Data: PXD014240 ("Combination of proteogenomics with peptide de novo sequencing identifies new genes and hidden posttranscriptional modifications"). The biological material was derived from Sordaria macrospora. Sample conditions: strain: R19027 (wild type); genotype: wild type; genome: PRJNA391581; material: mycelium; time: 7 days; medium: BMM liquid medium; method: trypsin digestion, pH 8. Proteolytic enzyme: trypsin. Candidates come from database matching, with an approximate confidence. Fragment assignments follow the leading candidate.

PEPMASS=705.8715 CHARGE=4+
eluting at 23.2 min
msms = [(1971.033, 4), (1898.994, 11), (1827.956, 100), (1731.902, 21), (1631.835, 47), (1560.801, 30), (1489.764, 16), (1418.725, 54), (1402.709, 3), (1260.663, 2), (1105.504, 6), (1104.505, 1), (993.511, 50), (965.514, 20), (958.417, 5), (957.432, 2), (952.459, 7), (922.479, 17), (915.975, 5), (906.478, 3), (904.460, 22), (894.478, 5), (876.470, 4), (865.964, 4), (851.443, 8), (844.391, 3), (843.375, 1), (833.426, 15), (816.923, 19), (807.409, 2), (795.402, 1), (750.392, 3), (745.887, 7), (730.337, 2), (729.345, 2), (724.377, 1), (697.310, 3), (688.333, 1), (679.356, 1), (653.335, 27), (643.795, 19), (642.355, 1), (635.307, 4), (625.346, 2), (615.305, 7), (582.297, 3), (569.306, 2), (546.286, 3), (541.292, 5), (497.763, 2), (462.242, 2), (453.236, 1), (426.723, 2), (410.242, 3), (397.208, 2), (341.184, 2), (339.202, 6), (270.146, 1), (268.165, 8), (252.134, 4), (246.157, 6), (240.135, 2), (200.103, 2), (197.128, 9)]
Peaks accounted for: 246.157: y2 +AR; 952.459: y9; 1418.725: y14; 1489.764: y15 +A; 1560.801: y16 +A; 1631.835: y17 +A; 865.964: y18 2+ +V; 1827.956: y19 +P; 1898.994: y20 +A; 582.297: b6; 653.335: b7 +A; 750.392: b8 +P; 851.443: b9 +T; 922.479: b10 +A; 993.511: b11 +A; 1260.663: b14 +PVA; 807.409: y17-H2O 2+; 833.426: b9-H2O; 904.460: b10-H2O; 625.346: a7; 894.478: a10; 965.514: a11; 197.128: int PV; 240.135: int APA; 252.134: int APT-H2O; 268.165: int APV; 270.146: int APT; 339.202: int AAPV; 341.184: int AAPT; 410.242: int PVAAA
Hits: {"EGRAPAAPTAAPVAAAPAAARPAASHNEAR": "highly likely"}
Formula: C119H194N42O38
Calculated monoisotopic mass: 2819.4539 Da
Error: +1.1 ppm
Bonds covered: 13 of 29
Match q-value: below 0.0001
Protein's organism: Sordaria macrospora